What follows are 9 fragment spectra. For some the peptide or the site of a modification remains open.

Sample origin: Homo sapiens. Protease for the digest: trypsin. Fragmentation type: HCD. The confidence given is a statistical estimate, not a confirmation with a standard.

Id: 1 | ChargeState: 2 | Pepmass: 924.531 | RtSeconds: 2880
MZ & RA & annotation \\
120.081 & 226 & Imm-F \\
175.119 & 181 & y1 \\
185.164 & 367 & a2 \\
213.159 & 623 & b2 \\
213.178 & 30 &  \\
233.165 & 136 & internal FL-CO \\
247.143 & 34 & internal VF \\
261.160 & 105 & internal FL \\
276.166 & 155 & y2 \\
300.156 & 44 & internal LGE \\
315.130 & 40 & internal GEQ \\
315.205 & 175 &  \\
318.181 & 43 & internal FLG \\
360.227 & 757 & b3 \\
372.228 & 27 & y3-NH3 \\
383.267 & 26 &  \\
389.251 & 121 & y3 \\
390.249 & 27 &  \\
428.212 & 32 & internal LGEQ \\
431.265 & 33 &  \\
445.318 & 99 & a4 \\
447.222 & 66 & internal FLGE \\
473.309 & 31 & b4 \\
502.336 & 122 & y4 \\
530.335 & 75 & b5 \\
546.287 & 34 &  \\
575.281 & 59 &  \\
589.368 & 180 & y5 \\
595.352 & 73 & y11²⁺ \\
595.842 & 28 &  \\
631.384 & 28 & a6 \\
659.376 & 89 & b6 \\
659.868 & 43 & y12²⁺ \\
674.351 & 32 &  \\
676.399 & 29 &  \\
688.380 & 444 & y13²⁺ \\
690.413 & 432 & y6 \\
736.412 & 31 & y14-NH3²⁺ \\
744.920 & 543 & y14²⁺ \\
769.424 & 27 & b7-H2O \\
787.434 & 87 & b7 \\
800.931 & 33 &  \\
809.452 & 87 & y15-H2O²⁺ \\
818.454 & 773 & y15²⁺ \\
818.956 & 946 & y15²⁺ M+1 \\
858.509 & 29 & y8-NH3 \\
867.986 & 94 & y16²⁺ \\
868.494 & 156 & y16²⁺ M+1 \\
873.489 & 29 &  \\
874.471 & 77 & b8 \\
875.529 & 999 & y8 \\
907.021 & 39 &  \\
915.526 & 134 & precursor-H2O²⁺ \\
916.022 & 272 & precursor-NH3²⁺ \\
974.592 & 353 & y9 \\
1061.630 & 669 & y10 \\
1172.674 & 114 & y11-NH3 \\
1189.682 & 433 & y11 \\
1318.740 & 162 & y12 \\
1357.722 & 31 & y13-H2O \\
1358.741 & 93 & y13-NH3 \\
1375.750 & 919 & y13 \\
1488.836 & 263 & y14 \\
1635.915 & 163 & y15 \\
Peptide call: LVFLGEQSVGKTSLITR (prob. 0.99)

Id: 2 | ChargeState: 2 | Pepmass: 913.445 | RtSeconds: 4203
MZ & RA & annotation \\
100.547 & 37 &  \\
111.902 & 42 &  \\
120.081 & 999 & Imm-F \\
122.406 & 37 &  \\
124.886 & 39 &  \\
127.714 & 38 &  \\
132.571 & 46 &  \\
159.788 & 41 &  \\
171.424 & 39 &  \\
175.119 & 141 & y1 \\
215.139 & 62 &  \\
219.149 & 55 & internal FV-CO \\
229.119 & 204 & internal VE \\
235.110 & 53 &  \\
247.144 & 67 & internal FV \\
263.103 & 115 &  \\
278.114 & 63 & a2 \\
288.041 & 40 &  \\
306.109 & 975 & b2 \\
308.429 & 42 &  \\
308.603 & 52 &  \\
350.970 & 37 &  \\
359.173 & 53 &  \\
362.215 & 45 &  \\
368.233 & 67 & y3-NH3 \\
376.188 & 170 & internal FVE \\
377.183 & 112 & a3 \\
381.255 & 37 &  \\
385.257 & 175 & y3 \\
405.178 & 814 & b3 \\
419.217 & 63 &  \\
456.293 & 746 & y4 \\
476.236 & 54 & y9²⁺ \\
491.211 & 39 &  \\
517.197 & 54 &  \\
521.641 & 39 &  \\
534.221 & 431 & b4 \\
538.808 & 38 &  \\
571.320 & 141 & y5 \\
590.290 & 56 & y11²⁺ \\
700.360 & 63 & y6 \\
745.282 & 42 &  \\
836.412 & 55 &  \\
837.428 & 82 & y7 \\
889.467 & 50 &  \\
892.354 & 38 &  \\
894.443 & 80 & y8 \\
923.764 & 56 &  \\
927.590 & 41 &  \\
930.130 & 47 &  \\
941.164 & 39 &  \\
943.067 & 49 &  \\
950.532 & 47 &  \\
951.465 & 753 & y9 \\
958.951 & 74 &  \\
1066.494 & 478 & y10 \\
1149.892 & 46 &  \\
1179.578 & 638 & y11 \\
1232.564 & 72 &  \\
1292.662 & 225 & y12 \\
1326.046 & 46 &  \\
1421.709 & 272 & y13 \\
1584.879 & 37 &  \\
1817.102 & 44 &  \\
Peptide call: [+43.0058]-DFVEILDGGHEDAPLR (prob. 0.99)

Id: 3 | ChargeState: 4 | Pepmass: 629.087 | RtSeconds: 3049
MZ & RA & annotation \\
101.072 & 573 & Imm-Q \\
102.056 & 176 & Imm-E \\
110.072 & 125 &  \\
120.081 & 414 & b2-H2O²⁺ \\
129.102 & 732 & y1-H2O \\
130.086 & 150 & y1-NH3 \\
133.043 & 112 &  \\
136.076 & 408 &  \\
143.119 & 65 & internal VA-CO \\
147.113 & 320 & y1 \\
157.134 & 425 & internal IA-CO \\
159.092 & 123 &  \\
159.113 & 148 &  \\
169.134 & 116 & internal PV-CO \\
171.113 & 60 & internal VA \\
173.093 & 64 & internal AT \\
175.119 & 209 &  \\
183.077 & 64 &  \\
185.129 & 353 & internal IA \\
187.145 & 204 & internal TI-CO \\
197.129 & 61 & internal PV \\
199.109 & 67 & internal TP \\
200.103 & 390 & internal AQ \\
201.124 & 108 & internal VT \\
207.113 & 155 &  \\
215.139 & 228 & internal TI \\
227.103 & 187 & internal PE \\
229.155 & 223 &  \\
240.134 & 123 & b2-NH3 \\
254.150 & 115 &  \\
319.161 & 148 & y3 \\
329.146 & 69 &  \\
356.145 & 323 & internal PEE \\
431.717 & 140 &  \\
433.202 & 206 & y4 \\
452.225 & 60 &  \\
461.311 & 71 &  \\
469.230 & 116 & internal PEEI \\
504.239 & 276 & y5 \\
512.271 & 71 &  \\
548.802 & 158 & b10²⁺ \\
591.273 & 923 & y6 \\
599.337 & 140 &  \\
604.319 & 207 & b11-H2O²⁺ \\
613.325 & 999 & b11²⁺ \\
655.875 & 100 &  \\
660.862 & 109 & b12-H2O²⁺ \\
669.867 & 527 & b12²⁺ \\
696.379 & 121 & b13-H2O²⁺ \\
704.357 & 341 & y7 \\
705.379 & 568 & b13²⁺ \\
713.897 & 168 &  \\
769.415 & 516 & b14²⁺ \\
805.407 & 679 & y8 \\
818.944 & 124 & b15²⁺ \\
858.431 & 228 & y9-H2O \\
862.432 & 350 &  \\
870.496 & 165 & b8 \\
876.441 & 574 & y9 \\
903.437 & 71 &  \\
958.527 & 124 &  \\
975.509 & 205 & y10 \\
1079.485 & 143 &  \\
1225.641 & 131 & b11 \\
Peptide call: KQSKPVTTPEEIAQVATISANGDK at M+1 (prob. 0.90)

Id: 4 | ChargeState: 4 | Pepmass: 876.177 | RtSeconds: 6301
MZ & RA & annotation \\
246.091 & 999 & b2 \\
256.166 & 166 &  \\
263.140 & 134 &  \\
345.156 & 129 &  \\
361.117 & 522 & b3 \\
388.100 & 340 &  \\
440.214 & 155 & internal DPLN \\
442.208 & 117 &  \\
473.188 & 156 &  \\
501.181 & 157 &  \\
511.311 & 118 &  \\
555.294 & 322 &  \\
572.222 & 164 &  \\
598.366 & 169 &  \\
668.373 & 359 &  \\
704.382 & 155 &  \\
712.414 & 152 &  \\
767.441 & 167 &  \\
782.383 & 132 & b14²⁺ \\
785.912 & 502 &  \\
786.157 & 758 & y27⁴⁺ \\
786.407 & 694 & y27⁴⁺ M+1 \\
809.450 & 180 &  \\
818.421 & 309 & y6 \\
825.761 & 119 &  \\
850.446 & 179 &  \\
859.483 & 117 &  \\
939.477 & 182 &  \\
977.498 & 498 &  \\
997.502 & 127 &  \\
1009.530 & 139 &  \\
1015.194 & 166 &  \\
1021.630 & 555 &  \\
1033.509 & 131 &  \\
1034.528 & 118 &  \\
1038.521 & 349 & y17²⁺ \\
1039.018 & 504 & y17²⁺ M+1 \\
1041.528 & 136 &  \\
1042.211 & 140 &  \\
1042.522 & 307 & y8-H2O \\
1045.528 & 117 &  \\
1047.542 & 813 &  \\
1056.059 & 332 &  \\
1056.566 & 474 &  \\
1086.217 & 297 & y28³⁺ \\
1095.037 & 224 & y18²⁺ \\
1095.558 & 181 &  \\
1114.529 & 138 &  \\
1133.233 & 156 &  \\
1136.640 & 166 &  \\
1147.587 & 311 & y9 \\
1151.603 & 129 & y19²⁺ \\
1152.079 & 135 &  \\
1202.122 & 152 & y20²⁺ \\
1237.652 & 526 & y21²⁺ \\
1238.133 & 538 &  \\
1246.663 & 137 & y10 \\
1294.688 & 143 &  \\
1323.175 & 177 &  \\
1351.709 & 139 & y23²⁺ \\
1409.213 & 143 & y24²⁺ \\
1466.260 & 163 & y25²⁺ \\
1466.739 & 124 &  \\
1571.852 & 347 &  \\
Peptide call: NMDPLNDN[+0.9840]IATLLHQSSDKFVSELWKDVDR (prob. 0.65) or NMDPLNDNIATLLHQ[+0.9840]SSDKFVSELWKDVDR (prob. 0.10) or NMDPLN[+0.9840]DNIATLLHQSSDKFVSELWKDVDR (prob. 0.10)

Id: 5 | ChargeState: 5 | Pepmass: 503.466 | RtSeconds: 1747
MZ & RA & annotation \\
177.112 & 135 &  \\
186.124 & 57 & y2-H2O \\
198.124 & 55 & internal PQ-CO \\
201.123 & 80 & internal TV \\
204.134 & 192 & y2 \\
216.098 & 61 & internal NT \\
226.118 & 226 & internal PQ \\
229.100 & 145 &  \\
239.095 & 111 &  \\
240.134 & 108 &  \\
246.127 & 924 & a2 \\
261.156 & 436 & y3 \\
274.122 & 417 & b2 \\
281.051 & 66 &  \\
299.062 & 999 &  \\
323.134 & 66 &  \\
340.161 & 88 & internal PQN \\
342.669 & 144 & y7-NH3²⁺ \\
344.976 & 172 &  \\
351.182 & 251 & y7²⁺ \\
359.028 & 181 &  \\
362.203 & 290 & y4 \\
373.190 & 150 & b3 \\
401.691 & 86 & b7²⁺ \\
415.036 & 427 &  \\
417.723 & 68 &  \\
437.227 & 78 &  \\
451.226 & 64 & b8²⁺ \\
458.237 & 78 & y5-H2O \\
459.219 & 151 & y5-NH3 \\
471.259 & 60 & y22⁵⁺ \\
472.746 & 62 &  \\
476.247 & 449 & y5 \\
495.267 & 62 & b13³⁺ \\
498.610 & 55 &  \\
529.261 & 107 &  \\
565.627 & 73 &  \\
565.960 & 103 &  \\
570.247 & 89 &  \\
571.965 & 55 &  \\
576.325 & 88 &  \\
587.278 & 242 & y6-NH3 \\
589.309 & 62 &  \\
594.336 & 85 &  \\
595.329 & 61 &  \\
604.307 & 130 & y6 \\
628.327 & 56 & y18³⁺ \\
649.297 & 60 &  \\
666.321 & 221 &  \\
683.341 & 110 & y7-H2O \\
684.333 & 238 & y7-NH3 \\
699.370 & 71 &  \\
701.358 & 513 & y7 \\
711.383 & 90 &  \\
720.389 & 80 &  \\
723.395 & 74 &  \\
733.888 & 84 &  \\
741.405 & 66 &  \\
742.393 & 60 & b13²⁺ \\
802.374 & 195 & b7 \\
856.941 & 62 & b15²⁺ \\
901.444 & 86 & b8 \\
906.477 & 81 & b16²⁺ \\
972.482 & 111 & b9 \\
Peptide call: C[+57.0215]LVEKGDVAFVKHQTVPQNTGGK at M+1 (prob. 0.90)

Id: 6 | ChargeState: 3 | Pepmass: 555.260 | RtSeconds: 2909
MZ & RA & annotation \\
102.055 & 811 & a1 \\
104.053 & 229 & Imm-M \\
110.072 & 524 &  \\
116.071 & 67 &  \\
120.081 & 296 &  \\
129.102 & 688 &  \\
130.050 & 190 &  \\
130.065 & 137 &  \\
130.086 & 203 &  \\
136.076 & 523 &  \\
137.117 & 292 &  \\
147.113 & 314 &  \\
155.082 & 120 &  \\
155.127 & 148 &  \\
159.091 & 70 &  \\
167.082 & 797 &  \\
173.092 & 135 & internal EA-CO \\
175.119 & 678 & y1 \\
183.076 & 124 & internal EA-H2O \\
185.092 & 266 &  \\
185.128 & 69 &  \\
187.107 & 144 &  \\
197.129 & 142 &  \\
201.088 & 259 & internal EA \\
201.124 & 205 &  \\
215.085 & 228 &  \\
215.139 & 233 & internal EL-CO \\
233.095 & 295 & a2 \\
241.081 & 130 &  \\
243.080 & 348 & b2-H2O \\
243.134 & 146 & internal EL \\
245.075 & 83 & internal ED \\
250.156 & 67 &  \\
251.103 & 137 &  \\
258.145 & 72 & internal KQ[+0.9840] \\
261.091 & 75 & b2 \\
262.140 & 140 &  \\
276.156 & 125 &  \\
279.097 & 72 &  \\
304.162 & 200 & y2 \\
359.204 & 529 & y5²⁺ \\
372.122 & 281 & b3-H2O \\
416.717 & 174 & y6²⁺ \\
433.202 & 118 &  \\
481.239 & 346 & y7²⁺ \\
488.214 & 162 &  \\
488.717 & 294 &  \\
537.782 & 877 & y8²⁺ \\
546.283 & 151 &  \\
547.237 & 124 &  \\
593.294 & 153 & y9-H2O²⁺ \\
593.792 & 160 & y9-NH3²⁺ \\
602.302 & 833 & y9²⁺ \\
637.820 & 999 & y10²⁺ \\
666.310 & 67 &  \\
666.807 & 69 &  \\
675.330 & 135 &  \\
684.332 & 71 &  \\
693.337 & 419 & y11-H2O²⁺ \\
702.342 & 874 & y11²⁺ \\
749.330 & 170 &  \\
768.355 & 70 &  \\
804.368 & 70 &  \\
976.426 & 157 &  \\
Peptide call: EMEAELEDERKQ[+0.9840]R (prob. 0.99)

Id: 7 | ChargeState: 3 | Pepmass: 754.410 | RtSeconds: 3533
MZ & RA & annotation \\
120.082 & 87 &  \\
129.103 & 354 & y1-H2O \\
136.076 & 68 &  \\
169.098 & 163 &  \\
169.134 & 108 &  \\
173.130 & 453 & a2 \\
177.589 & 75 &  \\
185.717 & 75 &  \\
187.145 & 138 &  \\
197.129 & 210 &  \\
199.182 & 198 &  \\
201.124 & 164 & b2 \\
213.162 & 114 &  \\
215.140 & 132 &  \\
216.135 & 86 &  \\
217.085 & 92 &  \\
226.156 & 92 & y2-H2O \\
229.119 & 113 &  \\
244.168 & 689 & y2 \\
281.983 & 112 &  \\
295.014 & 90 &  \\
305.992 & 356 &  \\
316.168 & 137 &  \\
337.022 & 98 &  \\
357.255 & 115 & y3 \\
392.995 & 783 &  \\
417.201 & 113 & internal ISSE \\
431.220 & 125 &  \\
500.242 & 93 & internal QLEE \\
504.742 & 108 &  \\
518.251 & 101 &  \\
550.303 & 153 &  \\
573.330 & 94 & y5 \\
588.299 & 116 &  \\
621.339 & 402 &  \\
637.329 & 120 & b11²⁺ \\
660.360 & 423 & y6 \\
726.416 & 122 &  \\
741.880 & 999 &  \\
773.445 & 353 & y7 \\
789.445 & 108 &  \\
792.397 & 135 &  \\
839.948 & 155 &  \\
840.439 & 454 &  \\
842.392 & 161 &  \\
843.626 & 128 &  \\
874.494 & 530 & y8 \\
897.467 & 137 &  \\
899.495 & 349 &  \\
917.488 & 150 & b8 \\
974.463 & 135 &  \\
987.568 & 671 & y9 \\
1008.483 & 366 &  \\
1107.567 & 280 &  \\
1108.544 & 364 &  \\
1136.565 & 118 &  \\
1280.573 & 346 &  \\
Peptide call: TVSKMQLEEQVLTISSEIPK at M+1 (prob. 0.65) or TVSKMQLEEQ[+0.9840]VLTISSEIPK (prob. 0.20)

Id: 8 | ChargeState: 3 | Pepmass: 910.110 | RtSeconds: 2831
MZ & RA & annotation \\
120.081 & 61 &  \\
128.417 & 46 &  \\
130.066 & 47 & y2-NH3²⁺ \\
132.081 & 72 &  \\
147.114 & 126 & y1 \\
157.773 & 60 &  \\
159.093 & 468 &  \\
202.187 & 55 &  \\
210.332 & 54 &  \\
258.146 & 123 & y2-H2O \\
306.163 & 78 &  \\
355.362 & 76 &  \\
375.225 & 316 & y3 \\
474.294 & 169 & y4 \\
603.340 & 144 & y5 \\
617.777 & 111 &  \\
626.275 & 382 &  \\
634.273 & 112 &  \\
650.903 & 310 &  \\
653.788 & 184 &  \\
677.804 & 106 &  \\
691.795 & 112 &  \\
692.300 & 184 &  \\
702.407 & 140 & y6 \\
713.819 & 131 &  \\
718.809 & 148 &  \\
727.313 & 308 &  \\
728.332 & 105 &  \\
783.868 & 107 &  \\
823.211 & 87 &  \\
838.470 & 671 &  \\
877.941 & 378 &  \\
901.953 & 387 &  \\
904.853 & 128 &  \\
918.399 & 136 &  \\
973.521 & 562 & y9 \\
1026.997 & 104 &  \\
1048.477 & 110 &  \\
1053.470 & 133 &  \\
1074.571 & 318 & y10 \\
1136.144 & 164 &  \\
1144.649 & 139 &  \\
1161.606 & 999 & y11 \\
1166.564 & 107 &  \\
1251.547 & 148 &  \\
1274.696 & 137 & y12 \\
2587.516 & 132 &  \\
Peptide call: AIADYEKTSGSEMALSTGDVVEVVEK (prob. 0.70) or AIAN[+0.9840]YEKTSGSEMALSTGDVVEVVEK (prob. 0.20)

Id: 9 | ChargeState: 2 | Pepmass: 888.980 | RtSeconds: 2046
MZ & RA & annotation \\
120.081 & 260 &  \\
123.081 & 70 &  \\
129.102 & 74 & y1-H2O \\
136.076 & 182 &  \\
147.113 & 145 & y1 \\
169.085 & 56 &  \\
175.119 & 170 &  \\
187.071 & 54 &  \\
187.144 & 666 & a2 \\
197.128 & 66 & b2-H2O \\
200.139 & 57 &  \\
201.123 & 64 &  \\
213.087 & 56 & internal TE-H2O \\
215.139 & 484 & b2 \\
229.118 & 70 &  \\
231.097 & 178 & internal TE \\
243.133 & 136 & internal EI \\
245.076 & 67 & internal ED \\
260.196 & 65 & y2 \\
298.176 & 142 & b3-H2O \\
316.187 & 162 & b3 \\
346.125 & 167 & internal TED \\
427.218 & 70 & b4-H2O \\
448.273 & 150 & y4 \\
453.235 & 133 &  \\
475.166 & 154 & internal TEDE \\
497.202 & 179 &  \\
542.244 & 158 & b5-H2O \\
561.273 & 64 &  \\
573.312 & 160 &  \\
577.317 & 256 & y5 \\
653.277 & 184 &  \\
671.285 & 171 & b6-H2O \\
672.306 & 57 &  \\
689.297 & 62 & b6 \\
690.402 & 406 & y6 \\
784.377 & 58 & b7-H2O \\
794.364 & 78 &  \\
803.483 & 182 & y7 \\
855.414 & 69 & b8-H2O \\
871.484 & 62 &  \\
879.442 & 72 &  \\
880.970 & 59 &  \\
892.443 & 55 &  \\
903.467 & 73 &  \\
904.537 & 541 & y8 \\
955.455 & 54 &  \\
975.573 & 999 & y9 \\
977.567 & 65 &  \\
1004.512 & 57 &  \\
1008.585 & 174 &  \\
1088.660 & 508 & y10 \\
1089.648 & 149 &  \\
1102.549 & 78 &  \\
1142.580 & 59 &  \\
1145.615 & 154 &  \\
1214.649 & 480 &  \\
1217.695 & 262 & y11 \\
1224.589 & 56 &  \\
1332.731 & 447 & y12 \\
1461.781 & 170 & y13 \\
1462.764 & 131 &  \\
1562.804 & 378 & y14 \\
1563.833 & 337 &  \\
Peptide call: TLTEDEIATILQ[+0.9840]STLK (prob. 0.99)